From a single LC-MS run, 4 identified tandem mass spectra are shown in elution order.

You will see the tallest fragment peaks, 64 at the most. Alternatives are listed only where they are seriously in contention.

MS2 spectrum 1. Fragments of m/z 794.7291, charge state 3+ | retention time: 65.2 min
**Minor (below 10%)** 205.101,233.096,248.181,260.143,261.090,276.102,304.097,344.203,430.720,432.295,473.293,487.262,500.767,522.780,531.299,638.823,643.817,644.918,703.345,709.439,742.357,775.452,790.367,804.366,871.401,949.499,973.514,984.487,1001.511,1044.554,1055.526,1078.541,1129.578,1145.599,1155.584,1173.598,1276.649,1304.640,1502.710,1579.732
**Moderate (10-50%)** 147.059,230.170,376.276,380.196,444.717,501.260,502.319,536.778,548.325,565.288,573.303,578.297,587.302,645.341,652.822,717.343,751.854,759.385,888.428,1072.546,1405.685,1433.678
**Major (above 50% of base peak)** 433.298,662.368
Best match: [+229.1629]-EREDEIATMEC[+71.0371]INN[+0.9840]GK[+229.1629]
Confidence: probable, 90%
Source protein: 4-trimethylaminobutyraldehyde dehydrogenase (ALDH9A1, P49189)
Species: Homo sapiens
Annotated peaks:
376.276 y1
433.298 y2
548.325 y3
662.368 y4
775.452 y5
949.499 y6
1078.541 y7
759.385 b4
380.196 b4²⁺
888.428 b5
444.717 b5²⁺
1001.511 b6
501.260 b6²⁺
1072.546 b7
536.778 b7²⁺
1173.598 b8
587.302 b8²⁺
1304.640 b9
652.822 b9²⁺
1433.678 b10
717.343 b10²⁺
804.366 b11²⁺
531.299 y3-NH3
645.341 y4-NH3
742.357 b4-NH3
871.401 b5-NH3
984.487 b6-NH3
1055.526 b7-NH3
1155.584 b8-H2O
578.297 b8-H2O²⁺
643.817 b9-H2O²⁺
973.514 a6
1044.554 a7
1145.599 a8
1276.649 a9
1405.685 a10
205.101 internal TM-CO
233.096 internal TM
261.090 internal ME
276.102 internal EC[+71.0371]-CO
304.097 internal EC[+71.0371]
230.170 intact tag

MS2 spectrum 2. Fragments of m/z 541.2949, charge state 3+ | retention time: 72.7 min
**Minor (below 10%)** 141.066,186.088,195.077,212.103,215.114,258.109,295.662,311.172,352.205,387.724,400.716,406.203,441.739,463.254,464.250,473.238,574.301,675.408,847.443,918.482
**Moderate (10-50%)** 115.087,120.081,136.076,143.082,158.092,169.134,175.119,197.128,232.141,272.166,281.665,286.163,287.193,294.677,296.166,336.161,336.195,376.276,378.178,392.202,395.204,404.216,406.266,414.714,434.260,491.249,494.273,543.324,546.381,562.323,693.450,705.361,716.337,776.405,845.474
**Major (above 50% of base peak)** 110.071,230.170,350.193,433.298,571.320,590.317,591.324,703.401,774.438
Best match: [+229.1629]-C[+71.0371]SVLAAANPVYGR isolated at M+1
Confidence: probable, 90%
Source protein: DNA replication licensing factor MCM3 (MCM3, P25205)
Species: Homo sapiens
Annotated peaks:
175.119 y1
232.141 y2
395.204 y3
494.273 y4
591.324 y5
296.166 y5²⁺
705.361 y6
776.405 y7
847.443 y8
918.482 y9
404.216 b1
491.249 b2
590.317 b3
703.401 b4
774.438 b5
845.474 b6
158.092 y1-NH3
215.114 y2-NH3
378.178 y3-NH3
574.301 y5-NH3
473.238 b2-H2O
463.254 a2
562.323 a3
675.408 a4
115.087 internal AA-CO
143.082 internal AA
169.134 internal PV-CO
186.088 internal AN
197.128 internal PV
212.103 internal NP
311.172 internal NPV
136.076 Imm-Y
230.170 intact tag

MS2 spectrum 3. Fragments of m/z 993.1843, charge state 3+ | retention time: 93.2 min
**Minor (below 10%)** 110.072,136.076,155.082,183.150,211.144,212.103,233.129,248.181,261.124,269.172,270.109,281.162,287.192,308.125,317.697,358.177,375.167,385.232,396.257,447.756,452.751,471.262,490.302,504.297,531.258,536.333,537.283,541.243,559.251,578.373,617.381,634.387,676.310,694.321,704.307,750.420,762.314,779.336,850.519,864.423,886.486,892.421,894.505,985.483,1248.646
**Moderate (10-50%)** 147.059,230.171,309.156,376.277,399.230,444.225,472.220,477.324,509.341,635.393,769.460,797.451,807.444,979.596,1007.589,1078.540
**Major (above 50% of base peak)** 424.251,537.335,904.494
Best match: [+229.1629]-GHIPYPLPPNYSYGLC[+71.0371]PGN[+0.9840]GTTK[+229.1629] isolated at M+1
Confidence: probable, 90%
Source protein: Equilibrative nucleobase transporter 1 (SLC43A3, Q8NBI5)
Species: Homo sapiens
Annotated peaks:
376.277 y1
477.324 y2
578.373 y3
635.393 y4
750.420 y5
807.444 y6
904.494 y7
452.751 y7²⁺
1078.540 y8
1248.646 y10
985.483 y16²⁺
287.192 b1
424.251 b2
537.335 b3
269.172 b3²⁺
634.387 b4
317.697 b4²⁺
797.451 b5
399.230 b5²⁺
894.505 b6
447.756 b6²⁺
1007.589 b7
504.297 b7²⁺
617.381 y4-H2O
886.486 y7-H2O
531.258 y8-NH3²⁺
396.257 a2
509.341 a3
769.460 a5
979.596 a7
155.082 internal PG
183.150 internal IP-CO
211.144 internal IP
212.103 internal PN
233.129 internal PY-CO
261.124 internal PY
270.109 internal PGN[+0.9840]
308.125 internal SYG
309.156 internal PPN
358.177 internal PYP
375.167 internal PNY
471.262 internal IPYP
472.220 internal PPNY
559.251 internal PPNYS
110.072 Imm-H
136.076 Imm-Y
230.171 intact tag

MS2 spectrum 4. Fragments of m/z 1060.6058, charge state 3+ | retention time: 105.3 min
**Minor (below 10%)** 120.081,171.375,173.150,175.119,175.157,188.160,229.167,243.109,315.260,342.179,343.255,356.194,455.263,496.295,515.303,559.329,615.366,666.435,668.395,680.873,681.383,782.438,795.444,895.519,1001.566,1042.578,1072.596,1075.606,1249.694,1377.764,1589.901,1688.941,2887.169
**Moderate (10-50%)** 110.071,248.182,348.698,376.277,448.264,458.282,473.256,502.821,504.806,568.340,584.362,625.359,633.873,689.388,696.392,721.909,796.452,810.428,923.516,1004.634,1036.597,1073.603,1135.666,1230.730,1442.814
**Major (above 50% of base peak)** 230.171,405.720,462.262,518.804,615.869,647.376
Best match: [+229.1629]-IDTHNIIVNQLVFPDPEK[+229.1629]PC[+71.0371]K[+229.1629] isolated at M+1
Confidence: probable, 90%
Source protein: ATPase GET3 (GET3, O43681)
Species: Homo sapiens
Annotated peaks:
376.277 y1
647.376 y3
1004.634 y4
502.821 y4²⁺
1230.730 y6
615.869 y6²⁺
1442.814 y8
721.909 y8²⁺
795.444 y9²⁺
1688.941 y10
343.255 b1
458.282 b2
559.329 b3
696.392 b4
348.698 b4²⁺
810.428 b5
405.720 b5²⁺
923.516 b6
462.262 b6²⁺
1036.597 b7
518.804 b7²⁺
1135.666 b8
568.340 b8²⁺
625.359 b9²⁺
1377.764 b10
689.388 b10²⁺
680.873 b10-NH3²⁺
315.260 a1
668.395 a4
782.438 a5
895.519 a6
1589.901 prec²⁺
243.109 internal NQ
342.179 internal VNQ
356.194 internal NQL
455.263 internal IVNQ
584.362 internal PEK[+229.1629]
110.071 Imm-H
120.081 Imm-F
230.171 intact tag

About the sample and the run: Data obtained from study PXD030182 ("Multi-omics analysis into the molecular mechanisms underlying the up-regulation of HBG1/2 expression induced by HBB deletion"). Derived from Homo sapiens. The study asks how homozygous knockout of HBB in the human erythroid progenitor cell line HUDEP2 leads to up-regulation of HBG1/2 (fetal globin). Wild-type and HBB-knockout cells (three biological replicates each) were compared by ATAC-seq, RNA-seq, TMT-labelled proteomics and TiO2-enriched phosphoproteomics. Digested with trypsin. Acquired on LTQ Orbitrap with HCD.